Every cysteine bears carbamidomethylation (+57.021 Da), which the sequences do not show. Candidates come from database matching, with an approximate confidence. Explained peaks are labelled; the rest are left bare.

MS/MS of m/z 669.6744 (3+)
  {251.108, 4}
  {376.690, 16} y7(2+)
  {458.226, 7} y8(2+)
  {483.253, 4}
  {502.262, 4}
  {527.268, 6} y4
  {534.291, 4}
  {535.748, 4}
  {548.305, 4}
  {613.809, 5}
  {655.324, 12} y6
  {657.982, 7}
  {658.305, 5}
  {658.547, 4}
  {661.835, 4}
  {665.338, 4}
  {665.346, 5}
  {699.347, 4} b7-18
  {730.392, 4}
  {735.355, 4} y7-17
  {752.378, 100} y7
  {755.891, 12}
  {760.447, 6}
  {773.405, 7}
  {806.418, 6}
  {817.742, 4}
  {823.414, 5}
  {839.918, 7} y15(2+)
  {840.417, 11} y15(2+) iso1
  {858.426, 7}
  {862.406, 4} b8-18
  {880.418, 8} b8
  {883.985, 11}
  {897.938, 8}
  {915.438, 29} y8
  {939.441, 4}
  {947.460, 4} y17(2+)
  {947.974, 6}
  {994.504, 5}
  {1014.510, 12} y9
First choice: ISQMGLSYLVYPGANHTR
Chance of being right: 0.90
Modifications: none | Intensity explained: 61% | Bonds covered: 8 of 17 | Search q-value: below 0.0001 | Precursor neutral mass: 2006.001 Da

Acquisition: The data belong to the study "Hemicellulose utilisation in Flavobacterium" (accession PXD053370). Sample from Flavobacterium sp. F52. Conditions of this sample: material: whole cells; medium: minimal A medium with glucose. Proteolysis was carried out with trypsin. Recorded on Orbitrap Fusion.